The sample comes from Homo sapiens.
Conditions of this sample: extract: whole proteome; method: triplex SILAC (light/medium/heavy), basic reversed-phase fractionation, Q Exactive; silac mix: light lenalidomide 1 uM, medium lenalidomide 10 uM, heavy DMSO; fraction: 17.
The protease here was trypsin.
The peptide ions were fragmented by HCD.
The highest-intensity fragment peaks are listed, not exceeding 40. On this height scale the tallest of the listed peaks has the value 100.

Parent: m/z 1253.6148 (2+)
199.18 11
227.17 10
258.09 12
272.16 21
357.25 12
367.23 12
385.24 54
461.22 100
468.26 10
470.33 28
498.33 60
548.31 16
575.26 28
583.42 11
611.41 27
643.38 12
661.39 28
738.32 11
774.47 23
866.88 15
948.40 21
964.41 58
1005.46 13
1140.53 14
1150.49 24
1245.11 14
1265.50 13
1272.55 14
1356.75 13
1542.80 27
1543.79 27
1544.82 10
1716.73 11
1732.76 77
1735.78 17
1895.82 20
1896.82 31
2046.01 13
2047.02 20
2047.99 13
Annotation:
461.22  y4
575.26  y5 +N
738.32  y6 +Y
964.41  y8 +PE
1150.49  y10 +GE
1265.50  y11 +D
1732.76  y15
866.88  y15 2+
1895.82  y16 +Y
948.40  y16 2+
1140.53  y20 2+
227.17  b2 +LI
385.24  b4 +TG
498.33  b5 +I
611.41  b6 +I
774.47  b7 +Y
1356.75  b12
1542.80  b14 +GE
2046.01  b18
367.23  b4-H2O
199.18  a2
357.25  a4
470.33  a5
583.42  a6
1245.11  prec-NH3 2+
258.09  int PC[Carbamidomethyl]
272.16  int ITG
468.26  int PQNK
1896.82  y16 M+1
2047.02  b18 M+1
Hits: {"LITGIIYPQNKDGEPEYNPC[Carbamidomethyl]GK": "confident"}
Mods: carbamidomethylation on C20; Mass error: -2.4 ppm; Explained intensity: 83%; Protein: Calpain-7 (CAPN7, Q9Y6W3); Location: 310-331; Organism: Homo sapiens